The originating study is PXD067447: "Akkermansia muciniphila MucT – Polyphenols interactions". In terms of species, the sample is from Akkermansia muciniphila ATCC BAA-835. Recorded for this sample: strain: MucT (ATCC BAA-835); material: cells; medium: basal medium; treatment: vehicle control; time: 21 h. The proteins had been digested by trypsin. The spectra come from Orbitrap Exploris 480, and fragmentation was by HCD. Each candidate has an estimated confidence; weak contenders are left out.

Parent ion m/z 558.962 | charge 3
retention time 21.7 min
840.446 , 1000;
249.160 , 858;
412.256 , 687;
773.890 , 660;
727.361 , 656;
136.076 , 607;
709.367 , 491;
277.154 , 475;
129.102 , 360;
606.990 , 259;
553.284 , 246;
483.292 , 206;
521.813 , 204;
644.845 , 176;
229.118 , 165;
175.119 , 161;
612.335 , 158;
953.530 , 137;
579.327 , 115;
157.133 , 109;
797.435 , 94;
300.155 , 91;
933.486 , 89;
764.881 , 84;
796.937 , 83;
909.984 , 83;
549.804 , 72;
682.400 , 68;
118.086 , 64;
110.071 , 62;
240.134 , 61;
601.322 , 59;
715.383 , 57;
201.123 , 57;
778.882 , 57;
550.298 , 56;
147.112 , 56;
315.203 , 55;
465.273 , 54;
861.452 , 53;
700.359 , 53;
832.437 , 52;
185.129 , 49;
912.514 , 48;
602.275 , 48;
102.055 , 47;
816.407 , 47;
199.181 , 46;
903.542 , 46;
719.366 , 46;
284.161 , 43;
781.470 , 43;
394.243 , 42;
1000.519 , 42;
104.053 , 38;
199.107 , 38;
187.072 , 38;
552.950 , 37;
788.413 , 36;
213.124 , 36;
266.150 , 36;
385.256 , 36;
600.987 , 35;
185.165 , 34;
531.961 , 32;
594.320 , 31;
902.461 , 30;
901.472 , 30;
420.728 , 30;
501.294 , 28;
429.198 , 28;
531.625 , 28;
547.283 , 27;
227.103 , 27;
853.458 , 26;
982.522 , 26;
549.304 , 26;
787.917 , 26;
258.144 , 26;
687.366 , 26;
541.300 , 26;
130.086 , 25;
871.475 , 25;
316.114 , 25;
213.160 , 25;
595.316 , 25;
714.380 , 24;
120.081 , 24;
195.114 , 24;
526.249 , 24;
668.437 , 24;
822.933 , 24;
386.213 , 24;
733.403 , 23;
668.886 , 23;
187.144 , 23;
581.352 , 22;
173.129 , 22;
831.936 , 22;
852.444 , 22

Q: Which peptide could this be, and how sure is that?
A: KEEMDIMVTGRPIR
Match confidence: very high

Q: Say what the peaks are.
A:
- imm E, 102.055
- imm M, 104.053
- y1, 175.119
- b2-H2O, 240.134
- b2, 258.144
- y3, 385.256
- y8++, 465.273
- y9++, 521.813
- parent-NH3+++, 553.284
- y10++, 579.327
- y5-NH3, 581.352
- y11++, 644.845
- y6-NH3, 682.400
- y12-H2O++, 700.359
- y12++, 709.367
- y13-H2O++, 764.881
- y13++, 773.890
- y7-NH3, 781.470
- y8-NH3, 912.514
Apparently also in the isolation window: YLIDEAPPAK (2+, m/z 558.80): y1 147.112, b2 277.154, y3 315.203, y4 412.256, y5 483.292, y6 612.335, y7 727.361, y8 840.446, y9 953.530